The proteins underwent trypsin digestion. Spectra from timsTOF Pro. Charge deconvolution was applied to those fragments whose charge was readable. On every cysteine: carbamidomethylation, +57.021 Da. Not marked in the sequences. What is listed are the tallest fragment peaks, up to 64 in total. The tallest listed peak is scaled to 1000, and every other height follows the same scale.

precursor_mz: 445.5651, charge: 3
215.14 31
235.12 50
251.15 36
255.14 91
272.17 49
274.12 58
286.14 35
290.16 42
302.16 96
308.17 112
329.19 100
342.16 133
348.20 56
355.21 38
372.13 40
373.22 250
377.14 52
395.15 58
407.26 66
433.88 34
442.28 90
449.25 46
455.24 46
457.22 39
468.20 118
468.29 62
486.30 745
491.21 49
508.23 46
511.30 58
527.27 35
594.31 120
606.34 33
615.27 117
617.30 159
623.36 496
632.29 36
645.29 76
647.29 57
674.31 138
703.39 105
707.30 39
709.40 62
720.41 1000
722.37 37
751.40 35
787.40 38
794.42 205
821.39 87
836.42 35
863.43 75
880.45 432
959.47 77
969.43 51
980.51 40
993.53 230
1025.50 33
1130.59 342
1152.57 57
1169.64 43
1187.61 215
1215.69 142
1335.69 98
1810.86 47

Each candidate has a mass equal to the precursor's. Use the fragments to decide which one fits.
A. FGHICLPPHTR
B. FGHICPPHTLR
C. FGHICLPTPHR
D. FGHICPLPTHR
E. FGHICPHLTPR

Choice E, FGHICPHLTPR.

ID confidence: 99%
Peak labels: y2 +PR (272.17); y3 +T (373.22); y4 +L (486.30); y5 +H (623.36); y6 +P (720.41); y7 +C (880.45); y8 +I (993.53); y9 +H (1130.59); y10 +G (1187.61); y10++ (594.31); b3 +FGH (342.16); b4 +I (455.24); b5 +C (615.27); y2-NH3 (255.14); y3-H2O (355.21); y4-H2O (468.29); y5-NH3 (606.34); y6-NH3 (703.39); int LT (215.14); int PH (235.12); int HI (251.15); int GHI (308.17); int CPH (395.15); int PHLT (449.25); int GHIC (468.20); int HICP (508.23)